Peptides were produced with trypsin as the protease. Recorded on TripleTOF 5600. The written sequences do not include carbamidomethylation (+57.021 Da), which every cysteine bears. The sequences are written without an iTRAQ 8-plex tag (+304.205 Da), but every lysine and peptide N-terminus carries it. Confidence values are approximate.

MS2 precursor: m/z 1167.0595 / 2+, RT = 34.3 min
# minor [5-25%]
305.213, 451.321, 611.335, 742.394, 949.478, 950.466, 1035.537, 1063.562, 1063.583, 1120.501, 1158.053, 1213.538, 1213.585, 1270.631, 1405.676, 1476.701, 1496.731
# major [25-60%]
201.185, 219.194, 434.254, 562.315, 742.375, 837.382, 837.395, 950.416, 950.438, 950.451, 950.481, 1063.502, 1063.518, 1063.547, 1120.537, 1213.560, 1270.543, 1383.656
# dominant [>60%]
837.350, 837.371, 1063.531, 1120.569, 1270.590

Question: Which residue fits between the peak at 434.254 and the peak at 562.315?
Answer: The step is 128.061; glutamine (Q) has residue mass 128.059 and matches it.

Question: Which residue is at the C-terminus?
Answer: Lysine (K).

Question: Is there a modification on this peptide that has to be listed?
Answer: No, none to report.

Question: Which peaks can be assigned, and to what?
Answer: y1 451.321, y3 742.394, y8 1213.560, y9 1270.590, y10 1383.656, y11 1496.731, y14(2+) 950.438, b1 434.254, b2 562.315, b4 837.371, b5 950.451, b6 1063.547, b7 1120.569, b10 1405.676, b11 1476.701, a6 1035.537, parent-H2O(2+) 1158.053, tag ion 305.213

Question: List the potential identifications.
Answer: EQCDLLGPGMADMCK 0.99